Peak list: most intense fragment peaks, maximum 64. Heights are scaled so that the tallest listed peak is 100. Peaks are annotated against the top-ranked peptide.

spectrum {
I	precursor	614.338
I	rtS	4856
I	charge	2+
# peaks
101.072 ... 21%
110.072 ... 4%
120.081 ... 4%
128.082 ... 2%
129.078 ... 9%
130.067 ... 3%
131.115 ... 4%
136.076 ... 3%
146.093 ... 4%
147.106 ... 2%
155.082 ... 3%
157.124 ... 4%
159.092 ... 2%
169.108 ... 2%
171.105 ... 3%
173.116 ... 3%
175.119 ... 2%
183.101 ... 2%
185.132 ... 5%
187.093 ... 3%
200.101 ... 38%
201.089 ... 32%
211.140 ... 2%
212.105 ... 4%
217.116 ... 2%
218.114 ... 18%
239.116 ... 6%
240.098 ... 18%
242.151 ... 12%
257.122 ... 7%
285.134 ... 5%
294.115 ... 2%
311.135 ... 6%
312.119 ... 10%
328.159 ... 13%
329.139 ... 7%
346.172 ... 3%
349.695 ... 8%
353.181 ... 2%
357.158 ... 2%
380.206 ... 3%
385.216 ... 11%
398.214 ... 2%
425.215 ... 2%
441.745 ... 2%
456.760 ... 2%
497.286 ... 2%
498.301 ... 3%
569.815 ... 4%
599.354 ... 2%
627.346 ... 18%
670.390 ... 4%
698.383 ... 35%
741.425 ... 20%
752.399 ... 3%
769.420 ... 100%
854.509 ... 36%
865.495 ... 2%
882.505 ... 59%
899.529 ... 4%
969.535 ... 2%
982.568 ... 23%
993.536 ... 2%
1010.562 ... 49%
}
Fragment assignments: [(218.114, "y2 +QA"), (346.172, "y3 +Q"), (385.216, "b3 +RVE"), (498.301, "b4 +L"), (627.346, "b5 +E"), (698.383, "b6 +A"), (349.695, "b6++"), (769.420, "b7 +A"), (882.505, "b8 +L"), (1010.562, "b9 +Q"), (569.815, "b10++ +Q"), (200.101, "y2-H2O"), (201.089, "y2-NH3"), (752.399, "b7-NH3"), (993.536, "b9-NH3"), (599.354, "a5"), (670.390, "a6"), (741.425, "a7"), (854.509, "a8"), (982.568, "a9"), (242.151, "int LQ"), (257.122, "int QQ"), (101.072, "imm(Q)")]
Likeliest peptide: RVELEAALQQA
P(correct): 99%
Share of listed intensity explained: 75%
Protein's organism: Homo sapiens
Precursor neutral mass: 1226.661 Da
Order not shown by the fragments: R1-E3

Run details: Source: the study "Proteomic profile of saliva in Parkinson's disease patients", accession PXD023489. The sample material stems from Homo sapiens. The sample: material: saliva. Enzyme used for proteolysis: trypsin. Spectra from Q Exactive.